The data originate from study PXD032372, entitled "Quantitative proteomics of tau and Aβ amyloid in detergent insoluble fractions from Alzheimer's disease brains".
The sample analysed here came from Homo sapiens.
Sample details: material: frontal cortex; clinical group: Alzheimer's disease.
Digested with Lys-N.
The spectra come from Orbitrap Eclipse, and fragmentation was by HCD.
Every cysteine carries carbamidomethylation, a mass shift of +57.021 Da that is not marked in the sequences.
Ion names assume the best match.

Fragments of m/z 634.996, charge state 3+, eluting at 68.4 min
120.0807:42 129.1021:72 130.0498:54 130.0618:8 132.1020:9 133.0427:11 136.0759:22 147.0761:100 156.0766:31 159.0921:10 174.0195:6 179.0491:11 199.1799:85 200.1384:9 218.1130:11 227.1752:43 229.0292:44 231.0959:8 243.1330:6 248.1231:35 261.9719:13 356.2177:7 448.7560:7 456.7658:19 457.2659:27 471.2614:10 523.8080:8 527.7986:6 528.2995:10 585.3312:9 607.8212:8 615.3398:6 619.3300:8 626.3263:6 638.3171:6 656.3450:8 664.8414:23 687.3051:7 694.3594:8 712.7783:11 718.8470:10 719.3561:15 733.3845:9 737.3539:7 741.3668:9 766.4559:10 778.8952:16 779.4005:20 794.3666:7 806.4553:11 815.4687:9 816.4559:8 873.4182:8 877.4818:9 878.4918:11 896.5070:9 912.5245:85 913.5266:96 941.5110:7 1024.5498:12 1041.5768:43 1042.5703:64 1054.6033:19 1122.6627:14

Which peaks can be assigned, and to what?
130.05: y1-NH3; 133.04: imm. C(cam); 136.08: imm. Y; 147.08: y1; 200.14: b2; 231.10: y2-NH3; 248.12: y2; 471.26: b8 2+; 527.80: b9 2+; 607.82: b10 2+; 664.84: b11 2+; 778.90: b13 2+; 779.40: b13 2+ M+1; 913.53: a8; 941.51: b8; 1054.60: b9

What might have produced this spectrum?
KAIYHTLNLCNIDVTQ [very strong, 99%]

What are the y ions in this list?
y1 and y2.

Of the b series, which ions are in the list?
b2, b8, b9, b10, b11 and b13.